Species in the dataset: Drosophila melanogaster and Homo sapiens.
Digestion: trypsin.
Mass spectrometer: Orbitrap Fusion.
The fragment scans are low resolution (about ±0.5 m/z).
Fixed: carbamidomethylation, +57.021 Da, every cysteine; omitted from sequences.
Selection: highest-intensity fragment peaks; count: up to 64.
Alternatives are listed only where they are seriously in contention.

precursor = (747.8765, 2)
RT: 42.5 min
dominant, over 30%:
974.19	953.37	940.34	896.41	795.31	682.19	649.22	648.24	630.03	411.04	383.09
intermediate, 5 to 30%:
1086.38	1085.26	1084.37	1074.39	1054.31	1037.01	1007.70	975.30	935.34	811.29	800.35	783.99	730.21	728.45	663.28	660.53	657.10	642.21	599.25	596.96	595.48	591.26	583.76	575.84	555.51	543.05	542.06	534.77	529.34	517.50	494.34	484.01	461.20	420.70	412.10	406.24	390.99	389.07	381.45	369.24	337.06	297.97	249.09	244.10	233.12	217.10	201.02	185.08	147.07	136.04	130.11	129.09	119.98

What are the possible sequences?
(-17.03)-QWLMGTFPGFSIK
Confidence: very high

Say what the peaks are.
- F immonium, 119.98
- y1, 147.07
- b2, 297.97
- a3, 383.09
- b3, 411.04
- b3 isotope, 412.10
- b4, 542.06
- b5 or y11^2+, 599.25
- y6, 648.24
- y6 isotope, 649.22
- b6-18, 682.19
- y7, 795.31
- y8, 896.41
- y9-18, 935.34
- y9, 953.37
- y10, 1084.37
- y10 isotope, 1085.26